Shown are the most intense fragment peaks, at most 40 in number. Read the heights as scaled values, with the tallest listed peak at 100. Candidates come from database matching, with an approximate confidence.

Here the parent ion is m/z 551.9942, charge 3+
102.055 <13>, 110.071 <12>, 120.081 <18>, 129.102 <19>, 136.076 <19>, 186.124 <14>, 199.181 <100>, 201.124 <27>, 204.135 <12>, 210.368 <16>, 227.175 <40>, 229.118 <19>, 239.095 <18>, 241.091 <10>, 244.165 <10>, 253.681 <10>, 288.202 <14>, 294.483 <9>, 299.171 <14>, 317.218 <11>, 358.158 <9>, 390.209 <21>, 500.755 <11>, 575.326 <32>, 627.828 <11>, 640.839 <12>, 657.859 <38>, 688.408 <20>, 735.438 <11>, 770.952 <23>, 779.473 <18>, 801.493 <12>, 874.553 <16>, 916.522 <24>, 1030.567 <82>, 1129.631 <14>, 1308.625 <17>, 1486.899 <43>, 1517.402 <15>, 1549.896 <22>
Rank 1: ILIANVNDLIK[+57.0215]NTR
Est. probability: 90%
Modifications: carbamidomethylation on K11
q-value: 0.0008
From protein: Major royal jelly protein 8 (Mrjp8, A0A8U1C100)
Species: Apis mellifera
Order taken from the database: A4-N5, N12-R14
Identified fragments: 199.18 a2 | 201.12 int. DL-CO | 227.18 b2 | 229.12 int. DL | 299.17 int. IAN | 390.21 y3 | 575.33 y4 | 657.86 y11++ | 688.41 y5 | 801.49 y6 | 916.52 y7 | 1030.57 y8 | 1129.63 y9

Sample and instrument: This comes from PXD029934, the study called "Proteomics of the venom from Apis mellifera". organism=Apis mellifera. Protease for the digest: trypsin. Mass spectrometer: Q Exactive HF-X.